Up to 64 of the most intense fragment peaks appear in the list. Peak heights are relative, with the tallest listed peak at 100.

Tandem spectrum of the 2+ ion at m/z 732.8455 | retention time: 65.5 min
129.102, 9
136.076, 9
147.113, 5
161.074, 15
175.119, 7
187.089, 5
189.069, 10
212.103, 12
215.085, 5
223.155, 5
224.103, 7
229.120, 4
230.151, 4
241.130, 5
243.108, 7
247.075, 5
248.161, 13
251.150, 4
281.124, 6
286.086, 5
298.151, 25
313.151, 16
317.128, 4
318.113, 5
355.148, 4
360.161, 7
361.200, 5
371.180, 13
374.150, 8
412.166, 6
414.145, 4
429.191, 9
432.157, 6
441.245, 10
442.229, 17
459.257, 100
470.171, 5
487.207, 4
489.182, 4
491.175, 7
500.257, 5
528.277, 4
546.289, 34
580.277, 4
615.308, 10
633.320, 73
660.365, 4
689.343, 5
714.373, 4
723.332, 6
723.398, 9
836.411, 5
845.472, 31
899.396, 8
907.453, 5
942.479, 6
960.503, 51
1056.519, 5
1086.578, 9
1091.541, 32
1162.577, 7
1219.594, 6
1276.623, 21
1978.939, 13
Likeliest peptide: GMGGAMDLVSSPNTK
Posterior probability: 99%
Modifications: none
Calculated monoisotopic mass: 1463.6748 Da
Matched intensity: 68%
Backbone bonds with an ion: 11 of 14
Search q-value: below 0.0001
Protein match: Succinyl-CoA:3-ketoacid-coenzyme A transferase (g.39555, A0A1B6GFN6)
Location: 416-430
Precursor neutral mass: 1463.676 Da
Order not shown by the fragments: G1-M2, L8-V9, P12-N13
Fragment assignments: 129.102: y1-H2O, 147.113: y1, 161.074: a2, 189.069: b2, 212.103: internal-PN, 229.120: internal-DL, 230.151: y2-H2O, 247.075: internal-MD, 248.161: y2, 313.151: internal-PNT, 317.128: internal-MGGA, 318.113: internal-AMD, 360.161: internal-MDL, 374.150: b5, 441.245: y4-H2O, 442.229: y4-NH3, 459.257: y4, 528.277: y5-H2O, 546.289: y5, 615.308: y6-H2O, 633.320: y6, 714.373: y7-H2O, 845.472: y8, 960.503: y9, 1091.541: y10, 1162.577: y11, 1219.594: y12, 1276.623: y13

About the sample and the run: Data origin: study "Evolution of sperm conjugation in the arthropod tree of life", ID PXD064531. The sample: organism: Cuerna striata; material: spermatostyles (pooled from several males); extract: SDS-PAGE gel slice, in-gel tryptic digest; fraction: gel slice 3. The proteins underwent trypsin digestion. MS instrument: Orbitrap Fusion Lumos.